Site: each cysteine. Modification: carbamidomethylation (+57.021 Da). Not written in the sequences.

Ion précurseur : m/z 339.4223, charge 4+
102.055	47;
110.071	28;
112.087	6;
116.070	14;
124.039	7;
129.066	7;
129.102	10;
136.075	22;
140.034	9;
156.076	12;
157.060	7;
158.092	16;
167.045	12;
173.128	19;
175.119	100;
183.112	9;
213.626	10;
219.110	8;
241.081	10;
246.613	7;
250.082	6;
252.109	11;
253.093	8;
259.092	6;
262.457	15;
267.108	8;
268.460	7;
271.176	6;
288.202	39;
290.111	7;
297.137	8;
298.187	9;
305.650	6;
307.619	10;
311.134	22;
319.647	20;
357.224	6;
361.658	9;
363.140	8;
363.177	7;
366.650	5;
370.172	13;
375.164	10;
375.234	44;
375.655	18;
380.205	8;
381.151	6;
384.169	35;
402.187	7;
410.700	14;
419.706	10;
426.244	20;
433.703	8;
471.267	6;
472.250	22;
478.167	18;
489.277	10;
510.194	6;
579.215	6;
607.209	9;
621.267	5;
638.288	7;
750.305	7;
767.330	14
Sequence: KNHEEEVNSLR (secure, 99%)
Modifications: none | Formula: C55H91N19O21 | Precursor mass error: -2.6 ppm | Share of listed intensity explained: 63% | Species: Mus musculus | Residues whose order the peaks leave open: K1-H3
Interpreted peaks: 102.06 = immonium E; 110.07 = immonium H; 112.09 = immonium R-NH3; 158.09 = y1-NH3+; 175.12 = y1+; 241.08 = internal EE-H2O; 246.61 = b4-NH3++; 252.11 = internal NH; 259.09 = internal EE; 267.11 = internal HE; 271.18 = y2-NH3+; 288.20 = y2+; 311.13 = b5-NH3++; 319.65 = b5++; 357.22 = y3-H2O+; 363.14 = internal NHE-H2O; 363.18 = b3-NH3+; 375.16 = b6-H2O++; 375.23 = y3+; 375.66 = b6-NH3++; 380.21 = b3+; 381.15 = internal NHE; 384.17 = b6++; 433.70 = b7++; 471.27 = y4-H2O+; 472.25 = y4-NH3+; 489.28 = y4+; 510.19 = internal NHEE; 621.27 = b5-NH3+; 638.29 = b5+; 750.31 = b6-NH3+; 767.33 = b6+

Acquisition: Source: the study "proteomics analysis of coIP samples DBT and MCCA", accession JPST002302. Sample source (organism): Mus musculus. Sample details: treatment: anti-MCCA antibody pull-down. Digest: trypsin. Instrument: Q Exactive (fragmentation by HCD).